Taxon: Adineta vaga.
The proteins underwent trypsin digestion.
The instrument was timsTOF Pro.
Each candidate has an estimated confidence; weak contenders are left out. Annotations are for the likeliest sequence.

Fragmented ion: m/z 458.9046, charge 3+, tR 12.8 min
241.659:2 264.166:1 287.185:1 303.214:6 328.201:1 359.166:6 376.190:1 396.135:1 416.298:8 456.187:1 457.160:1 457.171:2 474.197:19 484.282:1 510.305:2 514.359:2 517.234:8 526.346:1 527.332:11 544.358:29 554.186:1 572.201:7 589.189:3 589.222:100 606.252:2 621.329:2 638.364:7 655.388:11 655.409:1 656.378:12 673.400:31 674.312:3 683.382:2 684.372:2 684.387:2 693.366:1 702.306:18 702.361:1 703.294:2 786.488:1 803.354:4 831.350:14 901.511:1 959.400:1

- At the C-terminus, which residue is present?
  Arginine, symbol R.

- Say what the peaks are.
  264.166	y4-NH3 2+
303.214	y2
328.201	y5-H2O 2+
359.166	b3
416.298	y3
456.187	b4-H2O
457.171	b4-NH3
474.197	b4
526.346	y4-H2O
527.332	y4-NH3
544.358	y4
572.201	b5-NH3
589.222	b5
655.388	y5-H2O
656.378	y5-NH3
673.400	y5
674.312	a6
702.306	b6
786.488	y6
803.354	a7
831.350	b7
901.511	y7
959.400	b8

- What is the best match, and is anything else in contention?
  - RSDDDIEQLKR | 0.99